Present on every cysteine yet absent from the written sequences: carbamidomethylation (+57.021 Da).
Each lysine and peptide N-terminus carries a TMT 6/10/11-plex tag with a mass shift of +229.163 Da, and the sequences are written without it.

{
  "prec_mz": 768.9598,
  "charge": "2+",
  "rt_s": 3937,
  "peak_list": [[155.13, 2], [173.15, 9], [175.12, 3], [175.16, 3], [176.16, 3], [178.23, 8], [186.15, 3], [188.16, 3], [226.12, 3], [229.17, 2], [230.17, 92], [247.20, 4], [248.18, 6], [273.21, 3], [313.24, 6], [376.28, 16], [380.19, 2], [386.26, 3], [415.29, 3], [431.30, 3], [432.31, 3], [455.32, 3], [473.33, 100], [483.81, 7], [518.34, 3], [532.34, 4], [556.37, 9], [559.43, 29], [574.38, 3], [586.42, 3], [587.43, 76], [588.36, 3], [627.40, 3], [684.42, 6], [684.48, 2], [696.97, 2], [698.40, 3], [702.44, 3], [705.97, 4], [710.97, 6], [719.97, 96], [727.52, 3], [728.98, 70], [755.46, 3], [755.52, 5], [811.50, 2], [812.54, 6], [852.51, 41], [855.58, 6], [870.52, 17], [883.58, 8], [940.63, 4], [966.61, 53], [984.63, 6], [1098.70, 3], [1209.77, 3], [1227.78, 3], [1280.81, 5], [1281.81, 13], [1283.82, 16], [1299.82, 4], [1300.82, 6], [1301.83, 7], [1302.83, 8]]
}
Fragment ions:
mz,ion
473.33,y2+
719.97,prec-H3PO4++
230.17,tag ion
587.43,b1+
966.61,b6-H3PO4+
852.51,y7-H3PO4+
559.43,a1+
376.28,y1+
556.37,y3-H3PO4+
883.58,b5+
483.81,b6-H3PO4++
812.54,b4+
684.42,y5-H3PO4+
855.58,a5+
755.52,b3+
532.34,b7-H3PO4++
627.40,y4-H3PO4+
727.52,a3+
755.46,y6-H3PO4+
455.32,y2-H2O+
226.12,PAG internal
684.48,b2+
Sequence: KPAGAT[+79.9663]PK (confidence 99%)
Matched intensity: 68% | Cleavages seen: 7 of 7 | Stretches of unproven order: none

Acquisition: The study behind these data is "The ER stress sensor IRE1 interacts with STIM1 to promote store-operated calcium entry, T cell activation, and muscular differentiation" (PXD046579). The sample is from Mus musculus. Sample conditions: strain: mouse embryonic fibroblasts; material: cells; medium: 25 mM glucose medium; extract: Fe-NTA phosphopeptide enrichment; mixed genotypes: IRE1 knockout and IRE1 knockout with IRE1-HA re-expression. The digesting enzyme was trypsin. MS/MS on Orbitrap Fusion Lumos, fragmentation by HCD.